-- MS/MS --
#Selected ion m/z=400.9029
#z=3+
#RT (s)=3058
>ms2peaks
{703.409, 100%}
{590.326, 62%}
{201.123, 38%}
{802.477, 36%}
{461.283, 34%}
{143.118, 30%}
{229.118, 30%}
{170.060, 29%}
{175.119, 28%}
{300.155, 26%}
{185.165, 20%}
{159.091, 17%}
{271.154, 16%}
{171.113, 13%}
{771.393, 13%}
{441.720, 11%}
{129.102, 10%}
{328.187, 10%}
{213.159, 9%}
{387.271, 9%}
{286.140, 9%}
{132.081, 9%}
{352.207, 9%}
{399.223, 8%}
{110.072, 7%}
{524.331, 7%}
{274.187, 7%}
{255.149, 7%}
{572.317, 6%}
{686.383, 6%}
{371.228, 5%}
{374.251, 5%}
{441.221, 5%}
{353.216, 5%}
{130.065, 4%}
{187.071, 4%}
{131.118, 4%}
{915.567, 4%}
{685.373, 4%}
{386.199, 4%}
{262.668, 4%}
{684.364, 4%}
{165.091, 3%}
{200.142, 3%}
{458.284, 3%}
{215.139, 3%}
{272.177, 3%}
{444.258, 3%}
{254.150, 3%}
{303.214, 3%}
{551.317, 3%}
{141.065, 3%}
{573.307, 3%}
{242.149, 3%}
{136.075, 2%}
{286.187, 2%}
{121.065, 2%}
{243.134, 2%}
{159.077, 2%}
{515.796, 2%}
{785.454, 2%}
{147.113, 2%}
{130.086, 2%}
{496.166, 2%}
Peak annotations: 141.065 SA-H2O internal, 143.118 a2, 159.077 SA internal, 171.113 b2, 175.119 y1, 185.165 LV-CO internal, 187.071 AD internal, 201.123 DL-CO internal, 213.159 LV internal, 215.139 IE-CO internal, 229.118 DL internal, 243.134 IE internal, 286.140 b3, 286.187 y2-NH3, 300.155 ADL internal, 303.214 y2, 328.187 DLV internal, 352.207 y6(2+), 371.228 a4, 374.251 y3, 399.223 b4, 444.258 y4-NH3, 458.284 y8(2+), 461.283 y4, 515.796 y9(2+), 551.317 y10(2+), 572.317 y5-H2O, 590.326 y5, 686.383 y6-NH3, 703.409 y6, 785.454 y7-NH3, 802.477 y7, 915.567 y8
Likeliest peptide: VADLVIESAKR
Match confidence: almost certain, 99%
Modifications: none | Elemental formula: C52H93N15O17 | Mass error: -0.4 ppm | Matched intensity: 72% | Cleavages seen: 10 of 10 | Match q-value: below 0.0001 | Neutral mass: 1199.687 Da

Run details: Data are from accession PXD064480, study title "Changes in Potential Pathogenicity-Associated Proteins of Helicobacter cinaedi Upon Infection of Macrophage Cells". Sample from Helicobacter cinaedi CCUG 18818 = ATCC BAA-847. The digest was prepared with trypsin. Measurements were performed with Q Exactive HF as the instrument.